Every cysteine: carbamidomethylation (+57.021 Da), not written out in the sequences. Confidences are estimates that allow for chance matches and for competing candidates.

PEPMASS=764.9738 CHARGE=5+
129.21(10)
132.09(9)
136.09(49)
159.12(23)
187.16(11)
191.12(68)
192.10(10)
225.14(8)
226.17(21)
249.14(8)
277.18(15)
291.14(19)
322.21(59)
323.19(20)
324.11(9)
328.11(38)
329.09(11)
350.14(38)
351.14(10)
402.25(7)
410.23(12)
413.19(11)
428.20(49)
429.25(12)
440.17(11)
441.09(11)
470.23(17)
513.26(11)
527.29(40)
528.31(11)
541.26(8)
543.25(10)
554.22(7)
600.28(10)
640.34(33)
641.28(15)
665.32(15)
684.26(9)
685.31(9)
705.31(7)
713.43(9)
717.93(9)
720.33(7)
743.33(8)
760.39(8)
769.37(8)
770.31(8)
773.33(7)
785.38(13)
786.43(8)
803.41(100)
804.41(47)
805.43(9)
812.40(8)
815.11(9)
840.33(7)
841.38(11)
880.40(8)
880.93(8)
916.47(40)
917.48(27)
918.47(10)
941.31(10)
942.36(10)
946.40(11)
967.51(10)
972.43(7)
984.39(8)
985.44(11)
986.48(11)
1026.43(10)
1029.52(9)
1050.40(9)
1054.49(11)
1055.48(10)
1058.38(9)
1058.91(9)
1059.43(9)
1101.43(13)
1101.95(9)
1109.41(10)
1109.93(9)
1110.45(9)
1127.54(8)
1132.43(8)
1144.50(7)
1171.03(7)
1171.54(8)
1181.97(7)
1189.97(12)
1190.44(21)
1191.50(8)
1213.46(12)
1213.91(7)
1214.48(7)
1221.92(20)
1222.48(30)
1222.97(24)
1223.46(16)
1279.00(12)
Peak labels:
ion	m/z
y3+ +SGK	291.14
y4+ +H	428.20
y5+ +V	527.29
y6+ +L	640.34
y7+ +Y	803.41
y7++	402.25
y8+ +I	916.47
y9+ +I	1029.52
y18++	985.44
y22++	1171.03
b2+ +YW	350.14
y4-H2O+	410.23
y7-H2O+	785.38
b6-NH3+	769.37
a2+	322.21
a8+	986.48
immonium Y	136.09
immonium W	159.12
b2+ isotope	351.14
y4+ isotope	429.25
y5+ isotope	528.31
y6+ isotope	641.28
y7+ isotope	804.41
y8+ isotope	917.48
Sequences that fit:
1. YWPKPNNNFGDM[Oxidation]SGNLTRPSTAPDDIIYLVHSGK [90%]
Elemental formula: C170H254N46O53S
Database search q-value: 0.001
Organism: Trichodesmium erythraeum
Measured neutral mass: 3819.833 Da

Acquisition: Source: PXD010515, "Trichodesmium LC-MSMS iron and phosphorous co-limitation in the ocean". Sampled organism(s): Trichodesmium erythraeum IMS101. Sample conditions: strain: IMS101. The digest was prepared with trypsin. Instrument for these spectra: Orbitrap Fusion. Fragment masses are of low resolution, good to about 0.5 m/z.